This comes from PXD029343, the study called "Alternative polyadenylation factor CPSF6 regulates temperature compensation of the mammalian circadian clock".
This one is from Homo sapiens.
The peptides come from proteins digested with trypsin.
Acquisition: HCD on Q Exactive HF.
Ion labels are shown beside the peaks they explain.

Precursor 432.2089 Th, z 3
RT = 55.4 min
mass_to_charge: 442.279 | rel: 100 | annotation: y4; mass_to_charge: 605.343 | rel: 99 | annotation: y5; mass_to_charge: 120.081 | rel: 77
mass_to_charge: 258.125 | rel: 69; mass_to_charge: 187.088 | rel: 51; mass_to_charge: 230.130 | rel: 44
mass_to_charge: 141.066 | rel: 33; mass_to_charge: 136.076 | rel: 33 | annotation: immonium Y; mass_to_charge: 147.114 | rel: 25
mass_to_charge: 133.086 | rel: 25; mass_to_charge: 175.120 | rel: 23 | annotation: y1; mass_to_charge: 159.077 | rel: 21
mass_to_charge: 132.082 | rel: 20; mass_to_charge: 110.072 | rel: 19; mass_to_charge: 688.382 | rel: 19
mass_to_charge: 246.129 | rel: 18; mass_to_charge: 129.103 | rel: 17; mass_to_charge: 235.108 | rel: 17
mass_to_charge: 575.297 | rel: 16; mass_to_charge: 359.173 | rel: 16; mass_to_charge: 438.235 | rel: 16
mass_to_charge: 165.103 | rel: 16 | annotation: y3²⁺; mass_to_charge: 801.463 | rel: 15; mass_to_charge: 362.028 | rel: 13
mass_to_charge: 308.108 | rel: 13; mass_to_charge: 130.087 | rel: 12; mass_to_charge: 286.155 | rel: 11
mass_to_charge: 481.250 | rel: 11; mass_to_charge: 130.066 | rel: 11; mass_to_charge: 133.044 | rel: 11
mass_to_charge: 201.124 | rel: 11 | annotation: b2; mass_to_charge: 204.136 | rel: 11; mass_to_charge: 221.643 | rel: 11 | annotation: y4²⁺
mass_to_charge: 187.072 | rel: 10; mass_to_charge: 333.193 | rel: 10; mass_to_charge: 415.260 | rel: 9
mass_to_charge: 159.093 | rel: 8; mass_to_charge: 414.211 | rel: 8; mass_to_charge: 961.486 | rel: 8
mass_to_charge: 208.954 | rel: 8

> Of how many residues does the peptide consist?
It contains 11 residues.

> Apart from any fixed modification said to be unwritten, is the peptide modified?
Nope.

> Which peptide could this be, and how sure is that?
ISMENDYLGPR (0.95)

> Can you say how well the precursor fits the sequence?
Using the theoretical m/z of 432.2081, one obtains an error of +2.0 ppm.

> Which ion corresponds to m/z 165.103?
The annotation at m/z 165.103 is y3²⁺, which stands for the last 3 residues (GPR), charge 2+.

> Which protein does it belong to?
Junction-mediating and -regulatory protein (JMY, Q8N9B5), residues 403 to 413.